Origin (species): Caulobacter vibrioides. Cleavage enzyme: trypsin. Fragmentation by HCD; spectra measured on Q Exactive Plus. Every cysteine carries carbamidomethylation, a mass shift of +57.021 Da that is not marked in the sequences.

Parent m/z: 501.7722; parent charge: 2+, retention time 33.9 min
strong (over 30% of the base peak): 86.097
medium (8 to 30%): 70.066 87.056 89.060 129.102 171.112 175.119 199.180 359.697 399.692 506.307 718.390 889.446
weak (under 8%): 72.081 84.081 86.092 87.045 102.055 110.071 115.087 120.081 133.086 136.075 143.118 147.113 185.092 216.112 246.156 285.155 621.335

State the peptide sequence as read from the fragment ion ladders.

Precursor neutral mass is 1001.530 Da (m/z 501.7722, charge state 2+).

We read the y series from the C-terminus, starting from water plus a proton (19.018):
y1 175.119: +156.101 = R
y2 246.156: +71.037 = A
y4 506.307: +260.151 = a gap consistent with F + L/I
y5 621.335: +115.028 = D
y6 718.390: +97.055 = P
y8 889.446: +171.056 = a gap consistent with G + N
Last y ion to whole peptide (MH+): 113.09 = L/I

b series, read from the N-terminus, starting from a proton (1.007):
b2 171.112: +170.105 = a gap consistent with A + V, or G + L/I
b3 285.155: +114.043 = N

Between the cleavages of b 171.112 and y 889.446, by the precursor mass: 57.01 = G

From these steps alone: LGNPD<260.151>AR. I and L are not distinguished.

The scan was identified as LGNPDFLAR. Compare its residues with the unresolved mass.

- FL: calculated 260.152, observed 260.151
The whole peptide comes to 1001.529 Da, against 1001.530 measured.

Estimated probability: 99%
Fragment matches: immonium P 70.066, immonium L/I 86.097, immonium N 87.056, immonium F 120.081, a_2 143.118, b_2 171.112, y_1 175.119, y_2 246.156, b_3 285.155, y_6++ 359.697, y_4 506.307, y_5 621.335, y_6 718.390, y_8 889.446